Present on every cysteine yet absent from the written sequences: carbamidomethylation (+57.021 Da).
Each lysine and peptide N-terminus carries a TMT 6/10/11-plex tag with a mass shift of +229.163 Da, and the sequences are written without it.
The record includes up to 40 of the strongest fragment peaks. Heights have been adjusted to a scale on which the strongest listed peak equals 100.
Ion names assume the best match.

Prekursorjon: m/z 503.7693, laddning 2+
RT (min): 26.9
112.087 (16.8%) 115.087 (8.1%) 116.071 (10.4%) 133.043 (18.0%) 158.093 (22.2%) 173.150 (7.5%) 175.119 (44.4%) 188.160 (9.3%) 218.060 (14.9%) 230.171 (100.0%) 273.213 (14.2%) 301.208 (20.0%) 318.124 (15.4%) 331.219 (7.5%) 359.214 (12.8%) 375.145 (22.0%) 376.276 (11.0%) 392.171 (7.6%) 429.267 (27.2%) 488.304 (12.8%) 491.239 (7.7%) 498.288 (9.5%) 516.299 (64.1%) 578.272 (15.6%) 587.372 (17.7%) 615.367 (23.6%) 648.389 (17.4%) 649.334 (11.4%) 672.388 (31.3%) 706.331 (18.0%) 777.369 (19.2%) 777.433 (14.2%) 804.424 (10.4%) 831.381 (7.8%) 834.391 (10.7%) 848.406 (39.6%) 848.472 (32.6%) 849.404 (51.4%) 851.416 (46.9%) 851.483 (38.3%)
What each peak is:
112.087 → imm R-NH3
133.043 → imm C(cam)
158.093 → y1-NH3
175.119 → y1
230.171 → intact tag
273.213 → a1
301.208 → b1
318.124 → y2-NH3
375.145 → y3-NH3
392.171 → y3
429.267 → b2
488.304 → a3
491.239 → y4
498.288 → b3-H2O
516.299 → b3
578.272 → y5
587.372 → a4
615.367 → b4
672.388 → b5
706.331 → y6
Best match: AQSVGCR
Posterior probability: 99%
Competing matches: -
Molecular formula: C37[13C]4H72N13[15N]O13S; Theoretical neutral mass: 1005.5229 Da; Intensity explained: 57%; Bond coverage: 6 of 6; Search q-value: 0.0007; Taxon: Saccharomyces cerevisiae; Neutral mass: 1005.524 Da; Termini: one end was not made by the enzyme; Order not fixed by the main ion series: none

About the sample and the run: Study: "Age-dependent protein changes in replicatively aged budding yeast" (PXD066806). The biological material was derived from Saccharomyces cerevisiae. The study asks which nuclear proteins change in abundance in the earliest stages of replicative aging in budding yeast. Nuclei from young daughter cells (about 0-2 generations) and moderately aged mother cells (about 6-7 generations) from mini-chemostat aging devices were compared by TMT proteomics, with 5 biological replicates per group multiplexed together. Sample details: strain: BY4743 (diploid); material: isolated nuclei. Protein digestion was performed with trypsin. Instrument = Q Exactive.